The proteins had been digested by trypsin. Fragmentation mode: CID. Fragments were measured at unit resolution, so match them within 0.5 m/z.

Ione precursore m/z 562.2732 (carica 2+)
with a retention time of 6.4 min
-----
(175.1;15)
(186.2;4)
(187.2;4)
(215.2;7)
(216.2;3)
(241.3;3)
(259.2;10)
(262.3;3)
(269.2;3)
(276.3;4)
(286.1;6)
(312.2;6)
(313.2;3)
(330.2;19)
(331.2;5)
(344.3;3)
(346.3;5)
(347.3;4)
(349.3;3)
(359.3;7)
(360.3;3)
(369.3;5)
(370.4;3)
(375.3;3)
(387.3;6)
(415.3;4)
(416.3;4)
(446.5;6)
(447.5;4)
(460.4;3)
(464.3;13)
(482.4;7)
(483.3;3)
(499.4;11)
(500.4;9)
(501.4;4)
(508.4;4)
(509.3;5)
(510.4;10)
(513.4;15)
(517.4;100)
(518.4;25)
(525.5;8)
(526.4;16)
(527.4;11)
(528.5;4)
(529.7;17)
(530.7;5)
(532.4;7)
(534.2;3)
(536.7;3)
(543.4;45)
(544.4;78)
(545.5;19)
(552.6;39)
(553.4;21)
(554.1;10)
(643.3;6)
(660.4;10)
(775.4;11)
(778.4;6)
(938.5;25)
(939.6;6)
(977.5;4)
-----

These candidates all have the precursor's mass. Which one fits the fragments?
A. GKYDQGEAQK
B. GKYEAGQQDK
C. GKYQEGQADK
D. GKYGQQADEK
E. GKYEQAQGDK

It is A, GKYDQGEAQK.

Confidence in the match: 99%
Peak labels: 346.3 [y3]; 532.4 [y5]; 660.4 [y6]; 775.4 [y7]; 938.5 [y8]; 186.2 [b2]; 349.3 [b3]; 464.3 [b4]; 778.4 [b7]; 977.5 [b9]; 643.3 [y6-NH3]; 939.6 [y8 isotope]